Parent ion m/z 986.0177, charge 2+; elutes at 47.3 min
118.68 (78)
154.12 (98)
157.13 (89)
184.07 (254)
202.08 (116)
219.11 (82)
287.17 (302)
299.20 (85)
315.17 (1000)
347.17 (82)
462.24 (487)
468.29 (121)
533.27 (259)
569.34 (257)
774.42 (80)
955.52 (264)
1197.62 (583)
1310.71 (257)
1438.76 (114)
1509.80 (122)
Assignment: [+43.0058]-SALFAQINQGESITHALK
Estimated probability: 90%
Modified residues: carbamylation on the N-terminus
Chemical formula: C86H139N25O28
Calculated monoisotopic mass: 1970.0221 Da
Mass error: -0.7 ppm
Intensity explained: 93%
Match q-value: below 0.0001
Species: Mus musculus
Neutral mass: 1970.021 Da
Fragment matches:
- b3, 315.17
- y11, 1197.62
- b4, 462.24
- a3, 287.17
- y9, 955.52
- b5, 533.27
- y12, 1310.71
- y5, 569.34
- b2-H2O, 184.07
- y14, 1509.80
- y4, 468.29
- b2, 202.08
- y13, 1438.76
- internal FA, 219.11
- internal FAQ, 347.17
- b7, 774.42

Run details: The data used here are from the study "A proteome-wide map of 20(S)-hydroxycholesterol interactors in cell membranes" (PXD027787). Origin (species): Mus musculus. Conditions of this sample: strain: NIH3T3; material: cell lysate; extract: biotinylated 20(S)-hydroxycholesterol probe pulldown. Digestion protease: trypsin. Fragmentation mode: HCD.